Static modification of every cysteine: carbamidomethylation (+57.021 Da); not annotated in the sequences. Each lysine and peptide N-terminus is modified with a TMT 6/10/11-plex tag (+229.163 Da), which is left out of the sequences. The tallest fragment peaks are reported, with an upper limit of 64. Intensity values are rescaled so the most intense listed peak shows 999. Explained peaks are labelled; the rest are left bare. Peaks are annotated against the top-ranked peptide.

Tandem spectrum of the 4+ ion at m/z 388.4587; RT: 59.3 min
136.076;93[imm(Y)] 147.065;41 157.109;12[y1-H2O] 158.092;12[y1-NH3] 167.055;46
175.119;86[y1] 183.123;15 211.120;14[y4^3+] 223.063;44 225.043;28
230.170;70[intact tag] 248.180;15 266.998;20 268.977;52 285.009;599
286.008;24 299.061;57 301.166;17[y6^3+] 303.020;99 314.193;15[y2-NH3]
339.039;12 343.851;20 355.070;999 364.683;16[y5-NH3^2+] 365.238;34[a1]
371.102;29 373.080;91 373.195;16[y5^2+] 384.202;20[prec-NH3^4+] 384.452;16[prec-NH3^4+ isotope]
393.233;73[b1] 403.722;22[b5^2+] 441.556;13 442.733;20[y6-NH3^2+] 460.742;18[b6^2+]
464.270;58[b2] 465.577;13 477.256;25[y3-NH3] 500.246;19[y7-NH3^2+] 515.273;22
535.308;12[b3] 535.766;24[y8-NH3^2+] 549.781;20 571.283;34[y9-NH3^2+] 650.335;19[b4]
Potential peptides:
* YAADRNHYRR (0.99)
Formula: C64[13C]4H104N23[15N]O18 | Monoisotopic mass: 1549.8065 Da | Error: -0.5 ppm | Matched intensity: 25% | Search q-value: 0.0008 | Source protein: Y-box-binding protein 1 (YBX1, P67809) | Protein positions: 138-147 | Organism: Homo sapiens | Measured neutral mass: 1549.806 Da | Stretches of unproven order: H7-R9

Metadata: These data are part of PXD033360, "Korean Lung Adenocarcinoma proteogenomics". Sample origin: Homo sapiens. The protease here was trypsin. Acquisition: HCD on Q Exactive.